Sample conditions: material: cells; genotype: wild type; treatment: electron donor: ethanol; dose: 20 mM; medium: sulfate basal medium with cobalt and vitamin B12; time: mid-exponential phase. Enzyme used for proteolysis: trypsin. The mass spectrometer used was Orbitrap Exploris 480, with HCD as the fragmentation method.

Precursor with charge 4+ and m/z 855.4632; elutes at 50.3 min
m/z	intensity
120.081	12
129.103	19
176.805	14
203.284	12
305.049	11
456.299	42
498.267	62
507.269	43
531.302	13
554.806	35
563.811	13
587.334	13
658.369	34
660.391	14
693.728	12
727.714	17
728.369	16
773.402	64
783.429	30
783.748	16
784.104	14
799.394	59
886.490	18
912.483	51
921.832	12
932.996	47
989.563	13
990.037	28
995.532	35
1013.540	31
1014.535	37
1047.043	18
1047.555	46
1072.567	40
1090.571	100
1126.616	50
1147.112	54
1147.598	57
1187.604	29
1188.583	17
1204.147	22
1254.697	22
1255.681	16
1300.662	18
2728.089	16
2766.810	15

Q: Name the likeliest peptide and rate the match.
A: {"KGQDLDAAITLISDLGIEKHIDWLDAMPLAR": 0.99}

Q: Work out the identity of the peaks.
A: y4 at 456.299, y5 at 587.334, y6 at 658.369, y7 at 773.402, y8 at 886.490, y9 at 1072.567, y10 at 1187.604, y11 at 1300.662, y13^2 at 783.429, y16^2 at 932.996, y18^2 at 1047.043, y19^2 at 1090.571, y20^2 at 1147.112, b7 at 728.369, b8 at 799.394, b9 at 912.483, b10 at 1013.540, b10^2 at 507.269, b11 at 1126.616, b11^2 at 563.811, b10-18 at 995.532, b10-18^2 at 498.267, b11-18^2 at 554.806, b10 isotope at 1014.535

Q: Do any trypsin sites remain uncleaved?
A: Missed sites: 2, after K1 and K19.

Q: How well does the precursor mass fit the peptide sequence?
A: Referenced to the computed m/z of 855.4564, the error is +7.9 ppm.

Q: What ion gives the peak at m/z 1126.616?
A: The annotation at m/z 1126.616 is b11, which stands for the first 11 residues (KGQDLDAAITL), charge 1+.